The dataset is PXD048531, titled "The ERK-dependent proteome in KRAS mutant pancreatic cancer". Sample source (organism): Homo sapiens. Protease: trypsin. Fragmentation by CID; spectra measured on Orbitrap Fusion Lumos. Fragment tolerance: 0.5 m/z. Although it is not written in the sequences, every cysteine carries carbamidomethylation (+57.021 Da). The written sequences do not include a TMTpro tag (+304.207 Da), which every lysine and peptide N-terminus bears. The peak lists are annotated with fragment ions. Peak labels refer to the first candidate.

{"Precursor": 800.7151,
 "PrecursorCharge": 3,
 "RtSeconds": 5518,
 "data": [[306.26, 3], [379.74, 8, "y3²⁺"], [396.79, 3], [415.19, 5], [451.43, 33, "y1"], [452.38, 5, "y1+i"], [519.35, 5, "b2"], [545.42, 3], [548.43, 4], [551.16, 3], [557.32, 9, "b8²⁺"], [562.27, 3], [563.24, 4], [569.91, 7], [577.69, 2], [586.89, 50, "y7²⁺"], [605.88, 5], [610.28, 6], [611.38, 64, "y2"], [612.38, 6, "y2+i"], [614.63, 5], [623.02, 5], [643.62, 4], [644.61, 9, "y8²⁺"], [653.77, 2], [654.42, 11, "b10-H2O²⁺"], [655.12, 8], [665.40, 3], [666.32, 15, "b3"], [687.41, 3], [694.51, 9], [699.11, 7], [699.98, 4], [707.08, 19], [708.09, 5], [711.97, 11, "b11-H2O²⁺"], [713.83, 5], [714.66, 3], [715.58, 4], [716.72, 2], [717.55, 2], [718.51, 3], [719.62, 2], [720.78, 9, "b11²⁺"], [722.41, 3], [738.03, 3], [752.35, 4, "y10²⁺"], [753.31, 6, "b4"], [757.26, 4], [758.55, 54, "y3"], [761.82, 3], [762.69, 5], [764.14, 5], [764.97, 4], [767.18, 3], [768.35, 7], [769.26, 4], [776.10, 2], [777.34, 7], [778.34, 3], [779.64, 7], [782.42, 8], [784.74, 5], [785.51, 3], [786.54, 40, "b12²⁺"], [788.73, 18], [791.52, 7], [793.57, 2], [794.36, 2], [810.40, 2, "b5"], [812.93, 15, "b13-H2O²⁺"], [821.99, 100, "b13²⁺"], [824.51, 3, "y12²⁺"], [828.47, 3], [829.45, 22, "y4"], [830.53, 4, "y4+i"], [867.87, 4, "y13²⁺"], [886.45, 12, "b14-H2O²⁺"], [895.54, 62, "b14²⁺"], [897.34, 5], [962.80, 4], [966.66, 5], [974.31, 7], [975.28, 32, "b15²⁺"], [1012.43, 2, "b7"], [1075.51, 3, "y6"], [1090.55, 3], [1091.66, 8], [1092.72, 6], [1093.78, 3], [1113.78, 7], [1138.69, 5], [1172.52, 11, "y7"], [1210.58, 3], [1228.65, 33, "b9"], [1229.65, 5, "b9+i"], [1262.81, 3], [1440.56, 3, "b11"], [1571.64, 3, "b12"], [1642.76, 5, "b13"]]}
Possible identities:
* DVFSGSDTDPDMAFCK, probability 0.99
Elemental formula: C91[13C]14H160N20[15N]4O35S2 | Monoisotopic mass: 2399.1270 Da | Error: -1.5 ppm | Share of listed intensity explained: 68% | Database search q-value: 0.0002 | Species: Homo sapiens | Measured neutral mass: 2399.123 Da